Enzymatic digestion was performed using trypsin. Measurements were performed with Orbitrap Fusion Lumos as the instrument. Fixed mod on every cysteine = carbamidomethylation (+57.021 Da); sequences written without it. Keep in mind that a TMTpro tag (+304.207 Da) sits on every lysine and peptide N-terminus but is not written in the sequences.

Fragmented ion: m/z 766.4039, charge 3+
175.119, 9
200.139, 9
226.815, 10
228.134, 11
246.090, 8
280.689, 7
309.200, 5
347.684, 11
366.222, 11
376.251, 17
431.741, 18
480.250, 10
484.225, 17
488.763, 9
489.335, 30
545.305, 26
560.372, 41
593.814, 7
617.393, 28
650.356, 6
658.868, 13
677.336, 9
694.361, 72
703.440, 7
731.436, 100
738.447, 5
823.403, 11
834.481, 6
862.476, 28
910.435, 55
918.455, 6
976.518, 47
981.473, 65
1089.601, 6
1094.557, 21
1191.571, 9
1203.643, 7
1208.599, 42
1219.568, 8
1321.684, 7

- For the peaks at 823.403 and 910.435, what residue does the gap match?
  Here the gap is 87.032, a match for serine (S) with its residue mass of 87.032.

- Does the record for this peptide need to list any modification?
  No modification to report.

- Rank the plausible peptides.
  ALAGNMNINLASEPIGHDR [99%]

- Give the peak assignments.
  - 175.119: y1
- 200.139: internal-NI-28
- 228.134: internal-NI
- 246.090: internal-NM
- 347.684: y6^2
- 376.251: b1
- 484.225: y4
- 489.335: b2
- 560.372: b3
- 617.393: b4
- 677.336: y6-17
- 694.361: y6
- 703.440: a5
- 731.436: b5
- 823.403: y7
- 834.481: a6
- 862.476: b6
- 910.435: y8
- 976.518: b7
- 981.473: y9
- 1089.601: b8
- 1094.557: y10
- 1191.571: y11-17
- 1203.643: b9
- 1208.599: y11
- 1321.684: y12

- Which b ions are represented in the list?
  b1, b2, b3, b4, b5, b6, b7, b8 and b9.